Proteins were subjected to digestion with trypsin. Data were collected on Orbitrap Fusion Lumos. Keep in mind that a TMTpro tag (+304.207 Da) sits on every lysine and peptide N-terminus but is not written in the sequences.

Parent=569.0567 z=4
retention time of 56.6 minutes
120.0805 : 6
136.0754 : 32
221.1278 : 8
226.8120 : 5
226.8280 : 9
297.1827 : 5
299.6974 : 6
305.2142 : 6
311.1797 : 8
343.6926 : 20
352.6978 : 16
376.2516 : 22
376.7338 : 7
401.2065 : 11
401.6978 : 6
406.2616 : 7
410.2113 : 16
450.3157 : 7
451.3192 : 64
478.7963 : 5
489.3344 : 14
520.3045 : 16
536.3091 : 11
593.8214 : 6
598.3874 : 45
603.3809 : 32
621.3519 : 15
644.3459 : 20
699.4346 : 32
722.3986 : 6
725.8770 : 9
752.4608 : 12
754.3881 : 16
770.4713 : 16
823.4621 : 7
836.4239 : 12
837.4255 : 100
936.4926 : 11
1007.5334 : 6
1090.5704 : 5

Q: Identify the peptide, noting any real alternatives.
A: AINYGYTDDRVYSK (0.99)

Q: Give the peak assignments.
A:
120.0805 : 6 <?>
136.0754 : 32 <imm(Y)>
221.1278 : 8 <?>
226.8120 : 5 <?>
226.8280 : 9 <?>
297.1827 : 5 <?>
299.6974 : 6 <?>
305.2142 : 6 <cleaved tag>
311.1797 : 8 <?>
343.6926 : 20 <?>
352.6978 : 16 <?>
376.2516 : 22 <b1>
376.7338 : 7 <?>
401.2065 : 11 <?>
401.6978 : 6 <?>
406.2616 : 7 <?>
410.2113 : 16 <?>
450.3157 : 7 <?>
451.3192 : 64 <y1>
478.7963 : 5 <y5(2+)>
489.3344 : 14 <b2>
520.3045 : 16 <?>
536.3091 : 11 <y6(2+)>
593.8214 : 6 <y7(2+)>
598.3874 : 45 <?>
603.3809 : 32 <b3>
621.3519 : 15 <?>
644.3459 : 20 <y8(2+)>
699.4346 : 32 <?>
722.3986 : 6 <?>
725.8770 : 9 <y9(2+)>
752.4608 : 12 <?>
754.3881 : 16 <y10(2+)>
770.4713 : 16 <?>
823.4621 : 7 <b5>
836.4239 : 12 <?>
837.4255 : 100 <?>
936.4926 : 11 <?>
1007.5334 : 6 <?>
1090.5704 : 5 <?>
Looks chimeric with: TNTTDVATFK/3 at m/z 569.32, with b2 520.30, y2 598.39, b3 621.35, y3 699.43, b4 722.40, y4 770.47, b5 837.43, b6 936.49, b7 1007.53